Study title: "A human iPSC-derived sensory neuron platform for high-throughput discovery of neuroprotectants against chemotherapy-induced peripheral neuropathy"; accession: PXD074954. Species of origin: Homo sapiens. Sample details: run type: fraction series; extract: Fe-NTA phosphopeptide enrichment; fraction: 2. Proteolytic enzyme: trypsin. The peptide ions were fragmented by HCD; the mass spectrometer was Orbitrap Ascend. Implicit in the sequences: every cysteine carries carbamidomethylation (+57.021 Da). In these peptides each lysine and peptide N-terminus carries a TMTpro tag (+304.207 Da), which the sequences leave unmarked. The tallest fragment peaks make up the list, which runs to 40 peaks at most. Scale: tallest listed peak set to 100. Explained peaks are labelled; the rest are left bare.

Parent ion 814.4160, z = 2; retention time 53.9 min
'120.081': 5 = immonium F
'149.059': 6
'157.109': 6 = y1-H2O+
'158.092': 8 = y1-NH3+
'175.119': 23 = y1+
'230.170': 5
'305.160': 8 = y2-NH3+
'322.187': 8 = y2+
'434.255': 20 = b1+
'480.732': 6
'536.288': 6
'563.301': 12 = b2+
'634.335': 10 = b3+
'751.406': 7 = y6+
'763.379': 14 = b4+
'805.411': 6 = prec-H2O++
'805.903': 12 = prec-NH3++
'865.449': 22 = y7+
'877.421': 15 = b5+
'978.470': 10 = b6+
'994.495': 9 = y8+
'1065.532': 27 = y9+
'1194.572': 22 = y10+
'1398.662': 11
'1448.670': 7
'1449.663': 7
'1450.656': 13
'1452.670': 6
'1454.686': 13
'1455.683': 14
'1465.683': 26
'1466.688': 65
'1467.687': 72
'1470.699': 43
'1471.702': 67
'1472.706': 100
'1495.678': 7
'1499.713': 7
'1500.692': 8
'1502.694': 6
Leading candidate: EEAENTLQSFR
Probability correct: 99%
Modified residues: only the fixed ones; Molecular formula: C63[13C]7H111N17[15N]2O25; Error: +0.0 ppm; Cleavages seen: 8 of 10; Protein match: Vimentin (VIM, P08670); Taxon: Homo sapiens; Observed mass: 1626.817 Da